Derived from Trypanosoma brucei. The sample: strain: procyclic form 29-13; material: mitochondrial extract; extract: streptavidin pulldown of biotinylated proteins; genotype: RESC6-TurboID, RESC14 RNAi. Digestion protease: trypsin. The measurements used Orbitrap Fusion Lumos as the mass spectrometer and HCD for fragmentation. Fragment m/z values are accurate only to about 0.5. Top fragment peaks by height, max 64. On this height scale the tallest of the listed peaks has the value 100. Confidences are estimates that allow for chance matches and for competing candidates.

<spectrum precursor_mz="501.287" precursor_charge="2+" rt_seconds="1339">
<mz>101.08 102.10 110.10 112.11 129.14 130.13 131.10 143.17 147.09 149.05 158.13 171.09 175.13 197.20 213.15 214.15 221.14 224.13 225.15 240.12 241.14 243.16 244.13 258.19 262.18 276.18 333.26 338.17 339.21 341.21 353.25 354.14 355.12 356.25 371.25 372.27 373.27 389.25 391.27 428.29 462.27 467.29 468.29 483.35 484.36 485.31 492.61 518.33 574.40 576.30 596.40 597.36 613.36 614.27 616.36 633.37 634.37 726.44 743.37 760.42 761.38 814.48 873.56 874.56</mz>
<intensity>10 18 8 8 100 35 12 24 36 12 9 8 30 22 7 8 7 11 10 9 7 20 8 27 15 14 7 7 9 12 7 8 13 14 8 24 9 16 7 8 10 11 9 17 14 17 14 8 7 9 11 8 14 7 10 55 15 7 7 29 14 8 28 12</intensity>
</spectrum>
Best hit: KLNQELEK
Posterior probability: 99%
Modifications: none; Elemental formula: C43H76N12O15; Theoretical neutral mass: 1000.5553 Da; Protein match: Uncharacterized protein (30M24.175, Q586S4); Organism: Trypanosoma brucei; Order taken from the database: none
Assignments: y1-H2O = 129.14, y1 = 147.09, y6 = 760.42, y7 = 873.56, y2-H2O = 258.19, y3-NH3 = 372.27, y3 = 389.25, y2 = 276.18, y6 M+1 = 761.38, b3 = 356.25, b5 = 613.36, y7 M+1 = 874.56, b2-H2O = 224.13, b4-NH3 = 467.29, b5-NH3 = 596.40, a1 = 101.08, b3-NH3 = 339.21, y4 = 518.33, y3-H2O = 371.25, b7++ or y7-H2O++ = 428.29, a2 = 214.15, b6 = 726.44, b5 M+1 = 614.27, b3-H2O = 338.17, y6-NH3 = 743.37